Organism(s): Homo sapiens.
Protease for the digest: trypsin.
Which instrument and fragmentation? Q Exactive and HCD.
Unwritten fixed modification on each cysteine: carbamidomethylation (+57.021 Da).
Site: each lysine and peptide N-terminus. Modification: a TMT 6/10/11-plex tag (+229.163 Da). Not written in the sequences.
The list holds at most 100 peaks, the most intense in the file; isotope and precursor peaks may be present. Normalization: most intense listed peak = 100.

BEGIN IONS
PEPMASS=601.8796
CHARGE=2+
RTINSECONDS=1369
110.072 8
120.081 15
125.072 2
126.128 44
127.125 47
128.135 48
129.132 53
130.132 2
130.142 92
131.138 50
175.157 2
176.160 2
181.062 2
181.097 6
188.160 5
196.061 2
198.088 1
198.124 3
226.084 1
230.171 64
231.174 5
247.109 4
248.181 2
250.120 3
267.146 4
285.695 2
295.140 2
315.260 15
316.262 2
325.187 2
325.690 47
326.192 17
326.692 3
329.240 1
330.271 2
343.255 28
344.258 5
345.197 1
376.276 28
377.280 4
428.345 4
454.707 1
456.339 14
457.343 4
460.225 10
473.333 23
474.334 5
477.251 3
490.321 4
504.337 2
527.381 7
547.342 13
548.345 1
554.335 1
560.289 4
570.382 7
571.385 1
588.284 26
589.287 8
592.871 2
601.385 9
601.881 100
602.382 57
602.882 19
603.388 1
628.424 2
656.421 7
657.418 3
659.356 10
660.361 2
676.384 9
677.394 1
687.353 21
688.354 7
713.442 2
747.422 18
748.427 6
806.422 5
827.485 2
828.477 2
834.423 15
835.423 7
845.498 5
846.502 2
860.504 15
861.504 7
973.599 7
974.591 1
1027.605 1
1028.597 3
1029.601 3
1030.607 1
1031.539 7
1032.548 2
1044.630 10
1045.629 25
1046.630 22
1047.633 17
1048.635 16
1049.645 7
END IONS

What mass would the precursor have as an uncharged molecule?
1201.745 Da, where the mass equals 2 times (m/z − 1.00728).

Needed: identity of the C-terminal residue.
It is lysine (K).

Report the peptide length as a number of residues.
A total of 7 residues.

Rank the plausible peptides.
* LIAEGNK (confidence 0.99)

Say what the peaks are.
376.276 is y1; 490.321 is y2; 547.342 is y3; 676.384 is y4; 747.422 is y5; 860.504 is y6; 343.255 is b1; 456.339 is b2; 527.381 is b3; 656.421 is b4; 713.442 is b5; 827.485 is b6; 659.356 is y4-NH3; 315.260 is a1; 428.345 is a2; 628.424 is a4; 592.871 is prec-H2O(2+); 601.881 is prec(2+); 230.171 is whole tag; 126.128 is tag reporter; 127.125 is tag reporter; 128.135 is tag reporter; 129.132 is tag reporter; 130.132 is tag reporter; 130.142 is tag reporter; 131.138 is tag reporter; 231.174 is whole tag iso1; 316.262 is a1 iso1; 344.258 is b1 iso1; 377.280 is y1 iso1; 457.343 is b2 iso1; 548.345 is y3 iso1; 602.382 is prec(2+) iso1; 602.882 is prec(2+) iso2; 603.388 is prec(2+) iso3; 657.418 is b4 iso1; 660.361 is y4-NH3 iso1; 677.394 is y4 iso1; 748.427 is y5 iso1; 861.504 is y6 iso1

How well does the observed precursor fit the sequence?
The calculated value is m/z 601.8791, and the resulting error is +0.9 ppm.

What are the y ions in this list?
y1, y2, y3, y4, y5 and y6.